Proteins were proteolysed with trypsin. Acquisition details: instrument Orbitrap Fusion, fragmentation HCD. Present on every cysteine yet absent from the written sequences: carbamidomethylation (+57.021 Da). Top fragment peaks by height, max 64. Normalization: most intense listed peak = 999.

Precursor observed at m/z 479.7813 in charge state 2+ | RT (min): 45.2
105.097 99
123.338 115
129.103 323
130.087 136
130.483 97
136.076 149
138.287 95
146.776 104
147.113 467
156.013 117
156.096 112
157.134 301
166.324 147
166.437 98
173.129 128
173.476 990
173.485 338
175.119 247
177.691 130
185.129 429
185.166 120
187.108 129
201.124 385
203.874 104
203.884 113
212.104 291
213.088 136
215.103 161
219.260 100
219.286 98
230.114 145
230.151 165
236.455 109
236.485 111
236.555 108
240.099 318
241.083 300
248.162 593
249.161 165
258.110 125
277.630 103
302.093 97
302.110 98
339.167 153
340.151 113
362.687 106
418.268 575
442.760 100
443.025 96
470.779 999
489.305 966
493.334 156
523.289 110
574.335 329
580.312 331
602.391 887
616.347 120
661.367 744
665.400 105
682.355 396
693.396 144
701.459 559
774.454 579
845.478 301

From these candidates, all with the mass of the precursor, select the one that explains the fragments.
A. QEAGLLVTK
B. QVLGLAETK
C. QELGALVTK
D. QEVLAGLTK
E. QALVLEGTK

D, namely QEVLAGLTK.

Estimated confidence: secure
Peaks accounted for:
m/z 470.78: parent-H2O²⁺
m/z 489.31: y5
m/z 602.39: y6
m/z 248.16: y2
m/z 418.27: y4
m/z 701.46: y7
m/z 147.11: y1
m/z 185.13: internal LA
m/z 201.12: y4-NH3²⁺
m/z 580.31: b6-H2O
m/z 129.10: y1-H2O
m/z 240.10: b2-H2O
m/z 157.13: internal LA-CO
m/z 241.08: b2-NH3
m/z 230.15: y2-H2O
m/z 339.17: b3-H2O
m/z 230.11: a2
m/z 693.40: b7-H2O
m/z 130.09: y1-NH3
m/z 258.11: b2
m/z 340.15: b3-NH3
m/z 523.29: b5-H2O